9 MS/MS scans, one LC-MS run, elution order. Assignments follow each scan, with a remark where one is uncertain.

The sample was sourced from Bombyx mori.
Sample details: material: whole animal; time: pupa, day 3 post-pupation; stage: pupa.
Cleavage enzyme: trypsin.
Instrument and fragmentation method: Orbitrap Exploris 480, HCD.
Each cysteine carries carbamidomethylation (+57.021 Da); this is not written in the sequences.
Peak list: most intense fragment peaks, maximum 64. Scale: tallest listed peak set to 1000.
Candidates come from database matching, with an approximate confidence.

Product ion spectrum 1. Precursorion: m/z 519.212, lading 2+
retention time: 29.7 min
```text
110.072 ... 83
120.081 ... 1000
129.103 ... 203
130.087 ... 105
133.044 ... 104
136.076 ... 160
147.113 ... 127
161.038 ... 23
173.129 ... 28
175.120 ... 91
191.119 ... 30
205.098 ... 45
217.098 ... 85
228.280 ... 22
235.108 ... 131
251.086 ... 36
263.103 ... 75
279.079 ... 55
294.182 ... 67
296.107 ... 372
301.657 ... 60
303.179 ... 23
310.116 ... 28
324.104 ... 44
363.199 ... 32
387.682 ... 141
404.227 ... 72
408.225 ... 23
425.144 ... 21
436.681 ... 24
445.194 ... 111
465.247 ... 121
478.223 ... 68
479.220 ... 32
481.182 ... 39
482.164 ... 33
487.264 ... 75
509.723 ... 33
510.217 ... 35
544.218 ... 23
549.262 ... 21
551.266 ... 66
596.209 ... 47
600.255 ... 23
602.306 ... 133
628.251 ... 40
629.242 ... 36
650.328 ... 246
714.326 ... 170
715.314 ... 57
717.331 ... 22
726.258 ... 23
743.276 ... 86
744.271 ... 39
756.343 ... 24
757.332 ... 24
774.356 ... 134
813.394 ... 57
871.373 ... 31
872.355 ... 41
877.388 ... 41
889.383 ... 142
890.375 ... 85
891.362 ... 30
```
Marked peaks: 133.044: a1, 136.076: Imm-Y, 175.120: y1, 296.107: a2, 303.179: y2, 324.104: b2, 404.227: y3, 487.264: y4-CH4SO, 551.266: y4, 650.328: y5-CH4SO, 714.326: y5, 813.394: y6-CH4SO, 877.388: y6
Assignment: CYYM[+15.9949]TQR
Estimated probability: 0.99
Not ruled out: nothing close
Calculated mass: 1036.4106 Da
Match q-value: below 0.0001
Likely also present: FDGDHGNFK, charge 2, m/z 518.73; its peaks: 147.113: y1, 263.103: b2, 294.182: y2, 408.225: y3, 465.247: y4, 602.306: y5, 717.331: y6, 743.276: b7, 774.356: y7, 889.383: y8

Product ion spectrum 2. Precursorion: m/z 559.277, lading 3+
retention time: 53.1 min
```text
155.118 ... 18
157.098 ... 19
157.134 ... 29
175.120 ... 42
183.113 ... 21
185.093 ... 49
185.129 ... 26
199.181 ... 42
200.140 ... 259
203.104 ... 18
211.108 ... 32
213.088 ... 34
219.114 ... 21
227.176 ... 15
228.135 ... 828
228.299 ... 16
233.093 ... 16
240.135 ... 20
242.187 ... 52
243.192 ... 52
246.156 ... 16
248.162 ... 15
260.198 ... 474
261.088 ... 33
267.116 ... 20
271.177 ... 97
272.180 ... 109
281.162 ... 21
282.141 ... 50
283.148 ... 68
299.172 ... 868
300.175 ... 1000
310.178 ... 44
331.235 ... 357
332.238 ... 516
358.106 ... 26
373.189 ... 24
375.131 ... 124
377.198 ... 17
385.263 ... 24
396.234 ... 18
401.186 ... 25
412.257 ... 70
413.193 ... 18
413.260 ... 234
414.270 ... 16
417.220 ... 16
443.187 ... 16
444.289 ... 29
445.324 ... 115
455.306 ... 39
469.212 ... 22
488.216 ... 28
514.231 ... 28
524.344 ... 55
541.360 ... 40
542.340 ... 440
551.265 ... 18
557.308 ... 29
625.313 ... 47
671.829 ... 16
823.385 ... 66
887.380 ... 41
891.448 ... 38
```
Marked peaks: 310.178: y2, 413.193: b7-NH3++, 671.829: y10++
Assignment: YGIHKENDYFVYK
Estimated probability: 0.60
Not ruled out: nothing close

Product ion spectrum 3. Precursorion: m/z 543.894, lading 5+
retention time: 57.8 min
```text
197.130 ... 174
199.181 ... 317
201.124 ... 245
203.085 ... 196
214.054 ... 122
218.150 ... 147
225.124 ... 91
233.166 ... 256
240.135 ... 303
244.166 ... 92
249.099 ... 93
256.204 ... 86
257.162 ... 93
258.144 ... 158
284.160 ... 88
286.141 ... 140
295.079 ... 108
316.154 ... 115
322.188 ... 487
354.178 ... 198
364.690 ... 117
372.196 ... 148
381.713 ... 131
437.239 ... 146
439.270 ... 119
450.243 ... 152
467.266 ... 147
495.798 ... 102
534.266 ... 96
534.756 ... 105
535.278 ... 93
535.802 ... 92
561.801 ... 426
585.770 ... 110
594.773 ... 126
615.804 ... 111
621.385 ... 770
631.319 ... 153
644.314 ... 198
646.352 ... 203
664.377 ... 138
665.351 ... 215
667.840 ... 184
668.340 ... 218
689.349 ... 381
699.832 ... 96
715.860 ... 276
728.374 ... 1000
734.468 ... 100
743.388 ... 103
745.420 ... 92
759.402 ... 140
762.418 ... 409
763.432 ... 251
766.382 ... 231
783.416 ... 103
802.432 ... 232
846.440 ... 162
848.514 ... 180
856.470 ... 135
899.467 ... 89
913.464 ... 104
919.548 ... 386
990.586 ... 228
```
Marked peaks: 199.181: a2, 257.162: y2-H2O, 258.144: y2-NH3, 381.713: y6++, 450.243: y7++, 585.770: y9-H2O++, 594.773: y9++, 644.314: y10++, 664.377: b6, 665.351: y5, 699.832: y11-NH3++, 762.418: y6, 763.432: b7, 899.467: y7
Assignment: LLQHATVKPVVNQVECHPYLNQK
Estimated probability: 0.90
Not ruled out: nothing close
Calculated mass: 2714.4326 Da
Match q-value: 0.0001
Likely also present: VTTVDMQKPPPDFR, charge 3, m/z 544.28; its peaks: 201.124: b2, 322.188: y2, 534.266: y4, 631.319: y5, 728.374: y6, 856.470: y7

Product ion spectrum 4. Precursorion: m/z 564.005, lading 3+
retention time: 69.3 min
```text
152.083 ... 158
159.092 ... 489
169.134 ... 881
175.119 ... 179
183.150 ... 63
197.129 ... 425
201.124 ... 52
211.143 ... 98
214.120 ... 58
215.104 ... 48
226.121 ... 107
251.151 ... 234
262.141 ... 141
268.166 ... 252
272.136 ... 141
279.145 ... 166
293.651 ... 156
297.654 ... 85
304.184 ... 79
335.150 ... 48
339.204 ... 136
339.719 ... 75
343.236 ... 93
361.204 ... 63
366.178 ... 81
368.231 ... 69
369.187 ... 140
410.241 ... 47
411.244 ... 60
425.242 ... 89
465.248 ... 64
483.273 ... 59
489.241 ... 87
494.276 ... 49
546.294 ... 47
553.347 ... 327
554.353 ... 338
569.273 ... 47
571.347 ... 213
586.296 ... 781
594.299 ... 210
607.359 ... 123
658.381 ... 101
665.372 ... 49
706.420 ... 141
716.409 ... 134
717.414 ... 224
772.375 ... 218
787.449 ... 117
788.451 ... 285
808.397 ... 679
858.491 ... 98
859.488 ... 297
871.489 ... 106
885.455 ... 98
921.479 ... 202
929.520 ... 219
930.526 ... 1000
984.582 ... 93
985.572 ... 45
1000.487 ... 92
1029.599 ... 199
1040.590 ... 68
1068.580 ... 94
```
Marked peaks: 262.141: y2, 304.184: b5++, 343.236: a3, 361.204: y3, 571.347: y5, 607.359: b5, 658.381: y6, 706.420: b6, 716.409: y13-NH3++, 871.489: y8, 984.582: y9
Assignment: LKEVHVINVSPLVDK
Estimated probability: 0.90
Not ruled out: nothing close
Calculated mass: 1688.9825 Da
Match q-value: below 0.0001
Likely also present: RDPPQVDIWPQGER, charge 3, m/z 564.95; its peaks: 175.119: y1, 272.136: b2, 369.187: b3, 489.241: y4, 586.296: y5, 594.299: b5, 772.375: y6, 808.397: b7, 921.479: b8, 1000.487: y8

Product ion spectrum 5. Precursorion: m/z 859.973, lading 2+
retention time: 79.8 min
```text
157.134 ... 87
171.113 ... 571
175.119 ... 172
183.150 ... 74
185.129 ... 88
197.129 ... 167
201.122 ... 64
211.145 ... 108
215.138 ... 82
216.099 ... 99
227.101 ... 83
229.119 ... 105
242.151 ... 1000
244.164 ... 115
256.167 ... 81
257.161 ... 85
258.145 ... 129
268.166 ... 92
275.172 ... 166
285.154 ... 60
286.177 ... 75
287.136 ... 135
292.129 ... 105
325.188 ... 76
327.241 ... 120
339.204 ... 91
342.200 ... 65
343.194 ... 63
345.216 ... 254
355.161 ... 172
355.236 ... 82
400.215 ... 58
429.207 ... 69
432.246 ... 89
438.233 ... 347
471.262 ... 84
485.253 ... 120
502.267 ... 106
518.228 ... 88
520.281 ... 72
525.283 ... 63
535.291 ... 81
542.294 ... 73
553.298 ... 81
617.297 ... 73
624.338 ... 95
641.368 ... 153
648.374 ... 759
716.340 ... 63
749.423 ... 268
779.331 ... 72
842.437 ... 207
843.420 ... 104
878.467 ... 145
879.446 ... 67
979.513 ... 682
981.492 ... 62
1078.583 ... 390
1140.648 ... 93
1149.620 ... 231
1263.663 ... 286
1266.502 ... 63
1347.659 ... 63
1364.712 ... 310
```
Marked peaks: 157.134: internal-AL-CO, 171.113: b2, 183.150: internal-PI-CO, 185.129: internal-AL, 201.122: internal-VT, 211.145: internal-PI, 216.099: internal-TN, 242.151: b3, 256.167: internal-AAL, 257.161: y2-H2O, 258.145: y2-NH3, 268.166: internal-ALT-H2O, 275.172: y2, 286.177: internal-ALT, 287.136: internal-TNA, 292.129: internal-YQ, 327.241: a4, 355.236: b4, 438.233: y3, 502.267: internal-PIYQ, 553.298: b6-NH3, 624.338: b7-NH3, 641.368: b7, 648.374: y5, 749.423: y6, 878.467: y7, 979.513: y8, 1078.583: y9, 1149.620: y10, 1263.663: y11, 1364.712: y12
Assignment: VAALTNAVTETPIYQK
Estimated probability: 0.99
Not ruled out: nothing close
Calculated mass: 1717.9251 Da
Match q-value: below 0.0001

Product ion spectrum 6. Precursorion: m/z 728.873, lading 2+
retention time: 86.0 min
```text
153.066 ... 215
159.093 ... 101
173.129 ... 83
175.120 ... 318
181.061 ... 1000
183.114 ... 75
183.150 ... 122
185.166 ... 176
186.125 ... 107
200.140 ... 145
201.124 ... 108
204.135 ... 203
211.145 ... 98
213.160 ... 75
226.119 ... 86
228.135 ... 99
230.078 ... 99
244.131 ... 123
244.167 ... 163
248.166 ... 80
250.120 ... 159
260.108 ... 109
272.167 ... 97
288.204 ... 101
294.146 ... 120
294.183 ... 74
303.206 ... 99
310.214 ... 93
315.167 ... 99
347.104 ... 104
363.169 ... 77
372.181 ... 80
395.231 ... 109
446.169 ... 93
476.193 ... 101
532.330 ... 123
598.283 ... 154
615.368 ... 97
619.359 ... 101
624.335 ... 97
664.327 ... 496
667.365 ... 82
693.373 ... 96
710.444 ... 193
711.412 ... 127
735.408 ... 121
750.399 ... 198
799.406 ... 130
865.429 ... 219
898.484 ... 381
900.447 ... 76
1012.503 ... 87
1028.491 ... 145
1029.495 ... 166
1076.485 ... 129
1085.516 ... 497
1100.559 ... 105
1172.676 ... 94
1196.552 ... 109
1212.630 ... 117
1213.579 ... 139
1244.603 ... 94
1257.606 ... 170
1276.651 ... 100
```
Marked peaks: 183.114: b2-NH3, 186.125: y2-H2O, 200.140: b2, 204.135: y2, 303.206: y3, 315.167: b3, 624.335: y6, 900.447: y8, 1029.495: y9, 1257.606: y11
Assignment: AKDLEEFFSSVGK
Estimated probability: 0.90
Not ruled out: nothing close
Calculated mass: 1455.7246 Da
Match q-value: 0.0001
Likely also present: SGVQGYDMSPFIR, charge 2, m/z 728.85; its peaks: 175.120: y1, 244.131: b3, 288.204: y2, 532.330: y4, 619.359: y5, 750.399: y6, 865.429: y7, 1028.491: y8, 1085.516: y9, 1213.579: y10

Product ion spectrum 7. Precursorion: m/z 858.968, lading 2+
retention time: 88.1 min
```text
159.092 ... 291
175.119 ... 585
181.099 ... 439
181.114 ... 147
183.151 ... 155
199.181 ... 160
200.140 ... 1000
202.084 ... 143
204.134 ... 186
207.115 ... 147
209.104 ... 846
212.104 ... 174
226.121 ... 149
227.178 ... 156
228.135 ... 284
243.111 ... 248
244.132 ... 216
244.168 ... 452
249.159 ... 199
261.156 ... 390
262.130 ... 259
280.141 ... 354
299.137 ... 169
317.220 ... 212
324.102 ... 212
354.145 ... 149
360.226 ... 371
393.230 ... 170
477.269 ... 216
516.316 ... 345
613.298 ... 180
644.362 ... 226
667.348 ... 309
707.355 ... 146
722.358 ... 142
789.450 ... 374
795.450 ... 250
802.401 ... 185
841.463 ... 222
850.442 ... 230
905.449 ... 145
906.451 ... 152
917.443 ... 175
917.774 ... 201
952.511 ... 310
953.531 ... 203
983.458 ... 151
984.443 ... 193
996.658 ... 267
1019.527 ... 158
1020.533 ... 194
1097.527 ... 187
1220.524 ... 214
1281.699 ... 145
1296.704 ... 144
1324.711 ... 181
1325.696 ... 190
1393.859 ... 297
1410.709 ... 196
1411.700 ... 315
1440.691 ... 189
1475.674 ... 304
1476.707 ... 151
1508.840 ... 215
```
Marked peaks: 209.104: b2, 262.130: b3-H2O, 280.141: b3, 393.230: b4, 667.348: y5, 789.450: b8-H2O, 795.450: y6, 850.442: parent-NH3++, 1324.711: y11, 1508.840: y13
Assignment: HAAISTLLDKPFEFK
Estimated probability: 0.90
Not ruled out: nothing close
Calculated mass: 1715.9247 Da
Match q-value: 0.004

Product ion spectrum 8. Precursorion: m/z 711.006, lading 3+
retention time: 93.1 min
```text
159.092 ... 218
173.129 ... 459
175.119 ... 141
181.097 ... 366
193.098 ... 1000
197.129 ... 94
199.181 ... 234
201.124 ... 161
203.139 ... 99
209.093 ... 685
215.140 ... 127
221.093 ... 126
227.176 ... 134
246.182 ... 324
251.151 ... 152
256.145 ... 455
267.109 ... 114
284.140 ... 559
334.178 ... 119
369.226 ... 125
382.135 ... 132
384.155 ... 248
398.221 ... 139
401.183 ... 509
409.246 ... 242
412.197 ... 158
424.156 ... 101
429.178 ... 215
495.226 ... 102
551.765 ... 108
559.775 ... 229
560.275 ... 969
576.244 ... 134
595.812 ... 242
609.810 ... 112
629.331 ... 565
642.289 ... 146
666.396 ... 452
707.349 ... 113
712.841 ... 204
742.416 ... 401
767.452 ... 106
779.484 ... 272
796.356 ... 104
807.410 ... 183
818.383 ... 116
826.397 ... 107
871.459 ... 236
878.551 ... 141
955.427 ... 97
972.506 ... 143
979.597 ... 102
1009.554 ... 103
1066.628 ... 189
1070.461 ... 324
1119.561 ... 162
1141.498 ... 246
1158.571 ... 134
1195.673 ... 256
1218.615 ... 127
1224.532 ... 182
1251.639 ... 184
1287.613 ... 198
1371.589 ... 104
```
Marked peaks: 209.093: b2-H2O, 246.182: y2, 334.178: internal-LGY, 382.135: internal-HED, 384.155: internal-GYY, 398.221: internal-FLH, 409.246: y3, 429.178: b4-H2O, 576.244: b5-H2O, 629.331: y5, 707.349: b6, 712.841: y12++, 742.416: y6, 826.397: b7-H2O, 871.459: y7, 955.427: b8-H2O, 972.506: y8, 1070.461: b9-H2O, 1141.498: b10-H2O, 1158.571: y10, 1287.613: y11, 1371.589: b12-H2O
Assignment: EPGYFLHEDATELGYYVK
Estimated probability: 0.99
Not ruled out: nothing close
Calculated mass: 2129.9946 Da
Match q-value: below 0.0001
Likely also present: LIESTVLPSLPPR, charge 2, m/z 711.42; its peaks: 175.119: y1, 227.176: b2, 369.226: y3, 666.396: y6, 779.484: y7, 878.551: y8, 979.597: y9, 1066.628: y10, 1195.673: y11

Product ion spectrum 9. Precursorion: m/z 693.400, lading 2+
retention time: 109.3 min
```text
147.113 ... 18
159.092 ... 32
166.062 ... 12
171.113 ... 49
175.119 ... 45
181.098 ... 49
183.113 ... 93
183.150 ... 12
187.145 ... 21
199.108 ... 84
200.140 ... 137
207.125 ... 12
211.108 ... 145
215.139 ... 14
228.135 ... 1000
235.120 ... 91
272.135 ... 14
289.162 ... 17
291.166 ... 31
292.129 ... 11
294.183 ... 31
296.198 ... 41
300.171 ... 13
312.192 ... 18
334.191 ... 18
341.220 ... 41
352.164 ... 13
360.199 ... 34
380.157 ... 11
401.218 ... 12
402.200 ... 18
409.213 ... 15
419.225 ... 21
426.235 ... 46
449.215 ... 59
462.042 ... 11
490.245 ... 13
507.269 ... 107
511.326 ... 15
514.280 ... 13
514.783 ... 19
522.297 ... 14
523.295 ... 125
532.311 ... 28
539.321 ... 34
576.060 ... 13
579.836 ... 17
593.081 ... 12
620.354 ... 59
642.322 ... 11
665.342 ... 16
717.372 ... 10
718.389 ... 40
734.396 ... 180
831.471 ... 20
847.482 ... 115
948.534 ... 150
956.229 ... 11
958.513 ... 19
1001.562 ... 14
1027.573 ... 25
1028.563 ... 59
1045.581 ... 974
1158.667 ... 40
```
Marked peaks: 171.113: internal-PT-CO, 175.119: y1, 181.098: internal-PT-H2O, 187.145: internal-TI-CO, 199.108: internal-PT, 200.140: a2, 211.108: b2-NH3, 215.139: internal-TI, 228.135: b2, 272.135: y2-NH3, 289.162: y2, 294.183: internal-IPT-H2O, 312.192: internal-IPT, 341.220: b3, 360.199: y3, 426.235: internal-NIPT, 490.245: y4-NH3, 507.269: y4, 511.326: a5, 514.783: y9-NH3++, 522.297: b5-NH3, 523.295: y9++, 539.321: b5, 579.836: y10++, 620.354: y5, 717.372: y6-NH3, 734.396: y6, 847.482: y7, 948.534: y8, 1027.573: y9-H2O, 1028.563: y9-NH3, 1045.581: y9, 1158.667: y10
Assignment: LNIPTINIFANR
Estimated probability: 0.99
Not ruled out: nothing close
Calculated mass: 1384.7827 Da
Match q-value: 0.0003